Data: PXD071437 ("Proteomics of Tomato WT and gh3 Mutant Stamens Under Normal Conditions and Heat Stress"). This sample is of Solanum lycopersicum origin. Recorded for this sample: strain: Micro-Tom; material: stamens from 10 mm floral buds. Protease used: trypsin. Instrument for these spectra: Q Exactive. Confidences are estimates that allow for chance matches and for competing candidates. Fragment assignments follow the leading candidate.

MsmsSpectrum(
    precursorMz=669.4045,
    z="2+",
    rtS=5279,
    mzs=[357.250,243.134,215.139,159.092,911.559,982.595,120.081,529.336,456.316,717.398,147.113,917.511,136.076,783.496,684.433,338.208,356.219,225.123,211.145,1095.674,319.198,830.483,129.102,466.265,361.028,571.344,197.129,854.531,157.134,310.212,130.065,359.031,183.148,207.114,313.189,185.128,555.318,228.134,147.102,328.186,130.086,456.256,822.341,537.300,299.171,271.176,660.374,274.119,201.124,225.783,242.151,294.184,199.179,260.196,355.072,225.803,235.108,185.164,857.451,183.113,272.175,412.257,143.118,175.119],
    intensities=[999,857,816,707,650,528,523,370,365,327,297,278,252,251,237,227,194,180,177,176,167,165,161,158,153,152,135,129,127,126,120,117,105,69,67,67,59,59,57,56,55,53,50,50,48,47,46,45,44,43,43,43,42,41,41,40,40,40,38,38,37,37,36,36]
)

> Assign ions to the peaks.
y3 357.25
b2 243.13
a2 215.14
y9 911.56
y10 982.60
y4 456.32
y1 147.11
y7 783.50
y6 684.43
b3-H2O 338.21
b3 356.22
b2-H2O 225.12
internal PL 211.15
y11 1095.67
y1-H2O 129.10
b5-H2O 466.27
y5 571.34
internal VP 197.13
y8 854.53
internal LA-CO 157.13
internal VPL 310.21
internal PL-CO 183.15
internal LAGA 313.19
internal LA 185.13
b6 555.32
internal GAV 228.13
internal VLD 328.19
y1-NH3 130.09
b6-H2O 537.30
internal AGAV 299.17
internal LAG 242.15
y2 260.20

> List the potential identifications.
ELLAGAVLDVPLK
Confidence in the match: near certain, 99%

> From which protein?
LysM domain-containing protein (LOC101253732, A0A3Q7FF75), residues 202 to 214.

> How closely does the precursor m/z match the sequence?
Taking 669.4056 as the calculated m/z, the error equals -1.6 ppm.

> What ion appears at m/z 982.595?
The signal at m/z 982.595 corresponds to y10, namely the last 10 residues (AGAVLDVPLK), charge 1+.